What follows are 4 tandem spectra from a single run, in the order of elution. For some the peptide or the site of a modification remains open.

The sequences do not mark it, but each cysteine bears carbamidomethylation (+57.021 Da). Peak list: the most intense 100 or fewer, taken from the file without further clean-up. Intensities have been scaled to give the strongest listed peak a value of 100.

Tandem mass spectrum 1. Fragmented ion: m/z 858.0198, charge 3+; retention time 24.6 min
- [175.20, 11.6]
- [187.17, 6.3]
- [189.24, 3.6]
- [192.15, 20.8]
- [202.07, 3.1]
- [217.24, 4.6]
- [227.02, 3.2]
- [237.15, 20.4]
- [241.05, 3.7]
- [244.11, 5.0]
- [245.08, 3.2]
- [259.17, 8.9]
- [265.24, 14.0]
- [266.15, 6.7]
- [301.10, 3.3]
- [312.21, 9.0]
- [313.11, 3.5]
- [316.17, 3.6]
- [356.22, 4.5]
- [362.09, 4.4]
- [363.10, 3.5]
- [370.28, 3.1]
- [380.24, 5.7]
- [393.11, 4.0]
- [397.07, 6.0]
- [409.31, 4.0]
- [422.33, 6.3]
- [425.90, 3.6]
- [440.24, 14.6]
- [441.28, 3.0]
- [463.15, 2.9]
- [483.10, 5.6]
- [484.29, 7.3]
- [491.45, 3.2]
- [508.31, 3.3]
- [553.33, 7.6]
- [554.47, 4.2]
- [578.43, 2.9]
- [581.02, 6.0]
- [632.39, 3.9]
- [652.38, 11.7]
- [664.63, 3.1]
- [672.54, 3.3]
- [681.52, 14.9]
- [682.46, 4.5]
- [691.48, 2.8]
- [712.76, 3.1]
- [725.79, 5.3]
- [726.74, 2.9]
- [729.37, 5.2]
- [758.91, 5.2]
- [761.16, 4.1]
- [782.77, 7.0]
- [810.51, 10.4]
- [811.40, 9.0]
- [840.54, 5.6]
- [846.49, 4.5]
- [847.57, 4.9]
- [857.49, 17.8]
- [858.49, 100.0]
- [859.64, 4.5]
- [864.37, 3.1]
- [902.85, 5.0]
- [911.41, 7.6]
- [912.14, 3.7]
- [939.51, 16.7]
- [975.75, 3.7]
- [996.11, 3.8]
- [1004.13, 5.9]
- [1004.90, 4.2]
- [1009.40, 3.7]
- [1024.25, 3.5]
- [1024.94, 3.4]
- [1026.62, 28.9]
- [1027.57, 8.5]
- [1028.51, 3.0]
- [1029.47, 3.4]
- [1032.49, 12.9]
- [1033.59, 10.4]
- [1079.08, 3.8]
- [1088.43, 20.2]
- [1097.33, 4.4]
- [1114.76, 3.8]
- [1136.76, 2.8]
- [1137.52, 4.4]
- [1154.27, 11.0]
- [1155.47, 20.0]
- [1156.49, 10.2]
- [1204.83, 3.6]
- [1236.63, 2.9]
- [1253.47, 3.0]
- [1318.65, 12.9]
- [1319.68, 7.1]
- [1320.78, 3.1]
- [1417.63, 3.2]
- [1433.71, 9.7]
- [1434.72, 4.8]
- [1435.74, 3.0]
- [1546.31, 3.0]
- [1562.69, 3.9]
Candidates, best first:
#1 YTDQGGEEEEDYESEEQLQHR at M+1 (90%)
Peak annotations: 175.20: y1, 237.15: a2, 265.24: b2, 312.21: y2, 380.24: b3, 422.33: y3-H2O, 440.24: y3, 441.28: y3 isotope, 508.31: b4, 553.33: y4, 578.43: y9++, 681.52: y5, 682.46: y5 isotope, 810.51: y6, 846.49: y13++, 939.51: y7, 975.75: y15++, 1004.13: y16++, 1009.40: b9, 1026.62: y8, 1027.57: y8 isotope, 1032.49: y17++, 1154.27: y19++, 1155.47: y9, 1156.49: y9 isotope, 1204.83: y20++, 1253.47: b11, 1318.65: y10, 1319.68: y10 isotope, 1433.71: y11, 1434.72: y11 isotope, 1562.69: y12

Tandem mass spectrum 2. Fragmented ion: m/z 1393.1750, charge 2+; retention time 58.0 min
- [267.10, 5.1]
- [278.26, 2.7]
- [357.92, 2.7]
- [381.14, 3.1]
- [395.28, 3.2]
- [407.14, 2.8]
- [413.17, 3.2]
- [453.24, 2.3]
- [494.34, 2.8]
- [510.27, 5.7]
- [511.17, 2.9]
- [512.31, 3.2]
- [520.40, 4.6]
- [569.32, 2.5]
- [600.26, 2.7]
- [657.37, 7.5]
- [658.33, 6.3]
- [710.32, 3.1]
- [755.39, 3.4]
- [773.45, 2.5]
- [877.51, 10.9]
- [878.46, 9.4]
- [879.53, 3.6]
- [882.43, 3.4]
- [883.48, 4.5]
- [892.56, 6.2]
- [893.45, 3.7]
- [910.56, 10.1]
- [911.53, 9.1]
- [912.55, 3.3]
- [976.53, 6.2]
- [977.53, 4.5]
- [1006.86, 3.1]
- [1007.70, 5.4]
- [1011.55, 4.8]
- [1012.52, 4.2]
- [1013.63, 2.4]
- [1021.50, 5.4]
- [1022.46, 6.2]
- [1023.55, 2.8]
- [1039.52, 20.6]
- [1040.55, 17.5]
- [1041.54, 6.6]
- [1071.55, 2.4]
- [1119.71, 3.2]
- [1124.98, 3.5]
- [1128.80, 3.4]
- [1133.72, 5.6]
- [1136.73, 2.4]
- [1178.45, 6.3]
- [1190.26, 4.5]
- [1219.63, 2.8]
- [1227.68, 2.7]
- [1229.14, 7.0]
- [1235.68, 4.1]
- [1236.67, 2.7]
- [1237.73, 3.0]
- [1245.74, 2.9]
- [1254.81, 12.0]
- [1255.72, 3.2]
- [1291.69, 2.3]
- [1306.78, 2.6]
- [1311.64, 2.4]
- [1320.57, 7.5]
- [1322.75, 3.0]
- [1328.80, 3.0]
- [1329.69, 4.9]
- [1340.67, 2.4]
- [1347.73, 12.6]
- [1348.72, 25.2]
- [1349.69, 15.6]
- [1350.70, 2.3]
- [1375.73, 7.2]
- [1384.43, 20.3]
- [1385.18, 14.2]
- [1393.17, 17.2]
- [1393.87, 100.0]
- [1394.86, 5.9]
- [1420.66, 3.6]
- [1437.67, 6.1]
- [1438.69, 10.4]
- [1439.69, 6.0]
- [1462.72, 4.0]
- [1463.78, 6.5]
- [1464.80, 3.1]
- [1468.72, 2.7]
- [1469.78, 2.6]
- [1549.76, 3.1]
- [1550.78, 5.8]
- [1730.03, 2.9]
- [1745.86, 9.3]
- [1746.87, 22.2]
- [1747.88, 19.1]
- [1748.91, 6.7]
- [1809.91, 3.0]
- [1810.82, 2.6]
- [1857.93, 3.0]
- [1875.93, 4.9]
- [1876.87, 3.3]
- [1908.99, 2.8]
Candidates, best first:
#1 ESITVGWHEPVSN(deam)GGSAVVGYHLEMK at M+1 (90%)
Peak annotations: 278.26: y2, 407.14: y3, 413.17: b4-H2O, 512.31: b5-H2O, 520.40: y4, 569.32: b6-H2O, 657.37: y5, 755.39: b7-H2O, 773.45: b7, 877.51: y7, 882.43: a8, 892.56: b8-H2O, 910.56: b8, 976.53: y8, 977.53: y8 isotope, 1011.55: a9, 1021.50: b9-H2O, 1039.52: b9, 1235.68: b11, 1236.67: b11 isotope, 1322.75: b12, 1329.69: y13-H2O, 1347.73: y13, 1420.66: b13-NH3, 1437.67: b13, 1462.72: y14, 1549.76: y15, 1745.86: y17, 1857.93: y18-NH3

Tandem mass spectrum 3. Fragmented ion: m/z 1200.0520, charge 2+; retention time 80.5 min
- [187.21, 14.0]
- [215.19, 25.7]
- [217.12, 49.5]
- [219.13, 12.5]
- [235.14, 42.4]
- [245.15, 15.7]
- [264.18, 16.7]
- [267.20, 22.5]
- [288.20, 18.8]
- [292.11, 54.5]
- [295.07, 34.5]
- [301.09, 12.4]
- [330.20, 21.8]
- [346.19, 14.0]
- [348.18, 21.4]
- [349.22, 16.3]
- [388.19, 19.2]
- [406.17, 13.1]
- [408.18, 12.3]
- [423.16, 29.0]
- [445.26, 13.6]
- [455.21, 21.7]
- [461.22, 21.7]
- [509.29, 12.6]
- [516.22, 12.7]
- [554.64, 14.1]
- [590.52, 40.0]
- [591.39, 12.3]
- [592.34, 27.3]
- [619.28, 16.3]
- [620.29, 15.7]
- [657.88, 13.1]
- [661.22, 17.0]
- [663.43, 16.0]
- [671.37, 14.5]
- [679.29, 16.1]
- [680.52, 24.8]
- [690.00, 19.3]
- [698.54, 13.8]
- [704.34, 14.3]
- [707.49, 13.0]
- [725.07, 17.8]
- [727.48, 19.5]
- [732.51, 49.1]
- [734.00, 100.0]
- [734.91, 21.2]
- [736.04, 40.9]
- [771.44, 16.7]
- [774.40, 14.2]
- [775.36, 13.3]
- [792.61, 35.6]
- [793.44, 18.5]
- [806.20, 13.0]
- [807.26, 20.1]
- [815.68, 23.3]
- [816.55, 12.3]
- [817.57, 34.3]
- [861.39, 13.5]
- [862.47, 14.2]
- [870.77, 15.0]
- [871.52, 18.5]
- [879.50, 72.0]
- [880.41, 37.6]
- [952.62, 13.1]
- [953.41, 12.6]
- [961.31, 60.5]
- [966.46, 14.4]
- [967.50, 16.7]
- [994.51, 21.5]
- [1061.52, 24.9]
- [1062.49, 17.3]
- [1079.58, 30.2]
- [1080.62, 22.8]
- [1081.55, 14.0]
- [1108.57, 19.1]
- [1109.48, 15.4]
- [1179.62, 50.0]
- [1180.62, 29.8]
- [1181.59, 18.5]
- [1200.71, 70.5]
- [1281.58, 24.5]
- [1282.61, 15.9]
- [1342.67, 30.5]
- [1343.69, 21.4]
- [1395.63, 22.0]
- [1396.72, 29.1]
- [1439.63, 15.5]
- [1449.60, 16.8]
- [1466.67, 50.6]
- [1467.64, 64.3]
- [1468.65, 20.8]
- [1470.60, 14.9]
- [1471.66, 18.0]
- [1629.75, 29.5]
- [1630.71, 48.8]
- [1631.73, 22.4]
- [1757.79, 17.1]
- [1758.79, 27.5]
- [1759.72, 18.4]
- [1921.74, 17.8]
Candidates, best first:
#1 SEAPPHIFSISDNAYQYMLTD (99%)
Peak annotations: 217.12: b2, 235.14: y2, 288.20: b3, 330.20: y3-H2O, 348.18: y3, 461.22: y4-H2O, 619.28: b6, 698.54: b13++, 704.34: a7, 732.51: b7, 734.00: b14++, 861.39: b8-H2O, 879.50: b8, 880.41: b8 isotope, 961.31: b17++, 966.46: b9, 1061.52: b10-H2O, 1062.49: b10-H2O isotope, 1079.58: b10, 1080.62: b10 isotope, 1281.58: b12, 1282.61: b12 isotope, 1395.63: b13, 1449.60: b14-NH3, 1466.67: b14, 1629.75: b15, 1757.79: b16

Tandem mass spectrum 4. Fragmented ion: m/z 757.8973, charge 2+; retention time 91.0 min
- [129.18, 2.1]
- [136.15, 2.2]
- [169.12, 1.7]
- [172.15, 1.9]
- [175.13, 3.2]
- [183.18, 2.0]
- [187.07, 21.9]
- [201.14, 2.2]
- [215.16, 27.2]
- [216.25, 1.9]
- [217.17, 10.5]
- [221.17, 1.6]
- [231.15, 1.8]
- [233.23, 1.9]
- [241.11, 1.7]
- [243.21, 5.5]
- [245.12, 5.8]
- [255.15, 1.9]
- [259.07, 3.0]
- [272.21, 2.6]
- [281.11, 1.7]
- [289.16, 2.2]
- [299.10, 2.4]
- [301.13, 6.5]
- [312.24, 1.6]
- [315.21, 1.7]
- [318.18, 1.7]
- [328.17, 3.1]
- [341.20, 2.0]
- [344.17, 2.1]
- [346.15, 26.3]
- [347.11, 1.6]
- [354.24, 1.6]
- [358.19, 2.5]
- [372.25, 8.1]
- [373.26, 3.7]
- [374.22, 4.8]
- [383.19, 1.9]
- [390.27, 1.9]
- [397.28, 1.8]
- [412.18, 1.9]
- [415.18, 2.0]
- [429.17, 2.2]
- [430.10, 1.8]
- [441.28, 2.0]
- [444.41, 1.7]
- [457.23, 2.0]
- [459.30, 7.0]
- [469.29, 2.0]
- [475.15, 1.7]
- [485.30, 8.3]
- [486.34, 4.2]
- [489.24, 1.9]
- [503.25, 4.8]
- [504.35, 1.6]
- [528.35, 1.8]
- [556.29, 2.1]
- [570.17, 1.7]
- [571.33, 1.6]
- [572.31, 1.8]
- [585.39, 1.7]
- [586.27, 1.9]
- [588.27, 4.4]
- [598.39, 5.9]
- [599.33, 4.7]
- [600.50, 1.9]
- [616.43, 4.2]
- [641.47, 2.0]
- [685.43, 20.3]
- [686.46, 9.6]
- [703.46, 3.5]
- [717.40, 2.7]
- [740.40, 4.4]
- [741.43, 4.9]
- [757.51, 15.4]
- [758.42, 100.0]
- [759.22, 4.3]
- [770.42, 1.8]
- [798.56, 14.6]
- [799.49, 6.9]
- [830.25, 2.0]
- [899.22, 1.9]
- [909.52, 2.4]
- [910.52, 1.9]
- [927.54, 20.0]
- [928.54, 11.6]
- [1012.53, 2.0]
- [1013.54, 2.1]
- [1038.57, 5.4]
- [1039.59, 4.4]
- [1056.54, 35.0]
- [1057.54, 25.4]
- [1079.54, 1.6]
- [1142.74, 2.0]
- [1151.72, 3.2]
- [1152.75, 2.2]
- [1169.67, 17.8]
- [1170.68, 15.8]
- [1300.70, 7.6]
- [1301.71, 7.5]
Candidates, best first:
#1 DVMLEELS(-h2o)LLTNR (80%)
#2 DVMLEELSLLT(-h2o)NR (5%)
Peak annotations for the leading candidate: 175.13: y1, 187.07: a2, 215.16: b2, 272.21: y2-NH3, 289.16: y2, 318.18: a3, 328.17: b3-H2O, 346.15: b3, 372.25: y3-H2O, 390.27: y3, 441.28: b4-H2O, 459.30: b4, 485.30: y4-H2O, 503.25: y4, 504.35: y4 isotope, 585.39: y10++, 588.27: b5, 598.39: y5-H2O, 616.43: y5, 685.43: y6, 686.46: y6 isotope, 717.40: b6, 798.56: y7, 799.49: y7 isotope, 909.52: y8-H2O, 927.54: y8, 928.54: y8 isotope, 1012.53: b9, 1038.57: y9-H2O, 1056.54: y9, 1057.54: y9 isotope, 1151.72: y10-H2O, 1152.75: y10-H2O isotope, 1169.67: y10, 1170.68: y10 isotope, 1300.70: y11, 1301.71: y11 isotope

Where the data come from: Source species: Homo sapiens. Label-free proteomic profiling of healthy human skeletal muscle biopsies from two groups, to describe molecular differences in muscle under physiological conditions. The proteomes of the two groups were compared as part of a combined morphological, transcriptomic and proteomic study. Experimental condition: material: skeletal muscle biopsy; clinical group: healthy (no neuromuscular disorder); extract: whole tissue protein lysate, tryptic digest. Peptides were produced with trypsin as the protease. Instrument: Orbitrap Fusion Lumos; fragmentation: HCD. Expect fragment mass errors of up to 0.5 m/z.